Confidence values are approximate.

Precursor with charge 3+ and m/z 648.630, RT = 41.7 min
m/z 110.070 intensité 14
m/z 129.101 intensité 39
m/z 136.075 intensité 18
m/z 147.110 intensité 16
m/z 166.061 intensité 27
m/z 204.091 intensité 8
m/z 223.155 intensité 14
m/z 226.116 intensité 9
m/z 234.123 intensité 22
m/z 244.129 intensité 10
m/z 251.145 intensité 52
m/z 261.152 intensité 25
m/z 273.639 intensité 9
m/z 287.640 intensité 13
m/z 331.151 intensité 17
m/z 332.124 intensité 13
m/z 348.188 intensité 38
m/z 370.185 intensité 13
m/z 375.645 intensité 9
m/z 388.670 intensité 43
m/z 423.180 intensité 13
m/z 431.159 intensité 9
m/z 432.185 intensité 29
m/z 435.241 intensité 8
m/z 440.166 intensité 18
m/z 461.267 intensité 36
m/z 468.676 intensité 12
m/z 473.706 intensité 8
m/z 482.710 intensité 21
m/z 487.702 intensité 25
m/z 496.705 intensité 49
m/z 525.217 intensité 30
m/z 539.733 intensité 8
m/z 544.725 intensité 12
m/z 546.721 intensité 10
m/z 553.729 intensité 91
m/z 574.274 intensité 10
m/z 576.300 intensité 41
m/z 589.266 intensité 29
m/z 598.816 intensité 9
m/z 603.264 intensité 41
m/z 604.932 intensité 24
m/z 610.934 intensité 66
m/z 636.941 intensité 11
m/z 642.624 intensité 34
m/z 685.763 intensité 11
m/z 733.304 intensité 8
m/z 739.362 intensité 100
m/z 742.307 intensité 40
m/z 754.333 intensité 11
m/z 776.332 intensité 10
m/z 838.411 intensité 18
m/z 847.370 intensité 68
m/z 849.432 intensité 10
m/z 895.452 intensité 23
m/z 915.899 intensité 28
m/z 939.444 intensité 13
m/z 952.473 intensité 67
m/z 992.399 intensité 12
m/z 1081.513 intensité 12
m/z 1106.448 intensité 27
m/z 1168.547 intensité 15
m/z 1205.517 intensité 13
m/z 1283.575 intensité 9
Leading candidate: IHGEHSDSEGGVYDISNK
Chance of being right: 0.99
Modified residues: none
Formula: C81H122N24O32
Backbone bonds with an ion: 16 of 17
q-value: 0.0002
Protein match: arginine kinase (HPBE_LOCUS20030, A0A183GCV2)
Termini: one end was not made by the enzyme
Order not fixed by the main ion series: G3-E4
Fragment matches: 110.070 imm. H | 129.101 y1-H2O | 136.075 imm. Y | 147.110 y1 | 223.155 a2 | 244.129 y2-NH3 | 261.152 y2 | 287.640 b5²⁺ | 348.188 y3 | 370.185 y6²⁺ | 388.670 b7²⁺ | 423.180 b8-H2O²⁺ | 432.185 b8²⁺ | 461.267 y4 | 487.702 b9-H2O²⁺ | 496.705 b9²⁺ | 525.217 b10²⁺ | 544.725 b11-H2O²⁺ | 553.729 b11²⁺ | 574.274 b5 | 576.300 y5 | 603.264 b12²⁺ | 610.934 y17³⁺ | 642.624 precursor-H2O³⁺ | 733.304 b14-H2O²⁺ | 739.362 y6 | 742.307 b14²⁺ | 754.333 y14²⁺ | 776.332 b7 | 847.370 y16²⁺ | 895.452 y8 | 915.899 y17²⁺ | 952.473 y9 | 992.399 b9 | 1081.513 y10 | 1106.448 b11 | 1168.547 y11 | 1205.517 b12 | 1283.575 y12

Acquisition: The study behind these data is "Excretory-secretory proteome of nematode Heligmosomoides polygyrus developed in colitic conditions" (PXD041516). Derived from Heligmosomoides polygyrus bakeri. The study compares the excretory-secretory proteins of Heligmosomoides polygyrus bakeri fourth-stage larvae, males and females, that developed in mice with dextran sulphate sodium-induced colitis or in untreated control mice. Larvae were collected six days after infection, cultured by sex, and their secreted proteins identified by LC-MS/MS. Experimental condition: material: excretory-secretory products; time: L4 stage (6 days post infection). Proteins were cut into peptides with trypsin. MS/MS acquired on LTQ Orbitrap Elite.